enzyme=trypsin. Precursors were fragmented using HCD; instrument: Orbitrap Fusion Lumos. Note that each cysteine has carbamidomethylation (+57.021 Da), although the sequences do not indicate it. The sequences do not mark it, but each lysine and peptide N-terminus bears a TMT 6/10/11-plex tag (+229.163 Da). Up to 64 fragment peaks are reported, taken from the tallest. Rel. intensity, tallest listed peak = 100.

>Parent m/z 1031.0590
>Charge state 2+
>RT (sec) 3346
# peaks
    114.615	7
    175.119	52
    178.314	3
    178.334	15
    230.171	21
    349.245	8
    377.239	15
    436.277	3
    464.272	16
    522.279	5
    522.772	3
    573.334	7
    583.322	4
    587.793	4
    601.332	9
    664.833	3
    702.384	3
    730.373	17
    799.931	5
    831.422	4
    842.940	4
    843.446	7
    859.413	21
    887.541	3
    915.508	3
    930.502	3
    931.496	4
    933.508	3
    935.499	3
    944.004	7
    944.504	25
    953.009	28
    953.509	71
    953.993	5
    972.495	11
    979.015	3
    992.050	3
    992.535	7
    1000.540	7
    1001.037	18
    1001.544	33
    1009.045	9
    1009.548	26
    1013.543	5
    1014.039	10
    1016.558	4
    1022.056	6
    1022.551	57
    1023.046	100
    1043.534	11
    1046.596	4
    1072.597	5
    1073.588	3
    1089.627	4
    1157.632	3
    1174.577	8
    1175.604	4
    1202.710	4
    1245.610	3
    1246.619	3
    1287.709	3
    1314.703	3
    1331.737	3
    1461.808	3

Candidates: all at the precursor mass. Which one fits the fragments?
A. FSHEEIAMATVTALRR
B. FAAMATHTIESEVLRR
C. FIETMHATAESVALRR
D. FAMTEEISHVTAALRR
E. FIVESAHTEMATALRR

Answer: A, FSHEEIAMATVTALRR.

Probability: 0.99
Peak annotations: {"1023.046": "precursor-NH3^2 isotope", "1022.551": "precursor-NH3^2", "175.119": "y1", "1001.544": "y9-NH3", "944.504": "a6", "859.413": "b5", "230.171": "intact tag", "730.373": "b4", "464.272": "b2", "377.239": "b1", "972.495": "b6", "1043.534": "b7", "601.332": "b3", "349.245": "a1", "1174.577": "b8", "944.004": "b15^2", "843.446": "y15^2 isotope", "573.334": "a3", "1022.056": "precursor-H2O^2", "1072.597": "y10-NH3", "587.793": "b8^2", "842.940": "y15^2", "1202.710": "y11", "831.422": "a5", "583.322": "b3-H2O", "1089.627": "y10", "1246.619": "b9 isotope", "664.833": "b10-H2O^2", "436.277": "a2", "935.499": "b15-NH3^2", "887.541": "y8", "1314.703": "y12-NH3", "1245.610": "b9", "1331.737": "y12"}